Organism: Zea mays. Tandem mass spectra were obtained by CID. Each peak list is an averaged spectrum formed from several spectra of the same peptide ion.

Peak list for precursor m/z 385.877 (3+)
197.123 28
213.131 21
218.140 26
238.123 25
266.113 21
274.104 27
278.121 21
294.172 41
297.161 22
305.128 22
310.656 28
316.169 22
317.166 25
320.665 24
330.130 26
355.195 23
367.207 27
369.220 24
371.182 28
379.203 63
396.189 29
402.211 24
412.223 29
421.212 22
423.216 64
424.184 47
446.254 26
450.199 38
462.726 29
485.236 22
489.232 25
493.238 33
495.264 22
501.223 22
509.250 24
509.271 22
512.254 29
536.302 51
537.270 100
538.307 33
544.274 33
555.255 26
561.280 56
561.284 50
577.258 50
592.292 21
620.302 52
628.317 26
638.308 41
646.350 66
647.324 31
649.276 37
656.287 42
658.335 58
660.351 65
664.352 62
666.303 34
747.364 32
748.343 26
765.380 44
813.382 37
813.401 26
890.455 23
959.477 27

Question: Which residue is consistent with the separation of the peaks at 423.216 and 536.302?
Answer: Delta = 113.086; match: leucine or isoleucine (L/I) (residue mass 113.084).

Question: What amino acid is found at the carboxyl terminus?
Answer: K, that is, lysine.

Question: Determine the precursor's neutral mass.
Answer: Mass (neutral) 1154.609 Da, computed as (m/z − 1.00728) × 3.

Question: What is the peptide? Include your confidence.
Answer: PVASHQLEFK - 99%

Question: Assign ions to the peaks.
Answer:
b2	197.123
y2	294.172
b6 2+	310.656
b4	355.195
b7 2+	367.207
QLE internal	371.182
HQL internal	379.203
y3	423.216
ASHQ internal	424.184
y4	536.302
b6	620.302
y5-H2O	646.350
y5-NH3	647.324
y5	664.352
y8	959.477

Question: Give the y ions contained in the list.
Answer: y2, y3, y4, y5 and y8.

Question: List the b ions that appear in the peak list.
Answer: b2, b4, b6 and b7.

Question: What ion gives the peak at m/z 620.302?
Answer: The peak at m/z 620.302 is the ion b6, which here means the first 6 residues (PVASHQ), charge 1+.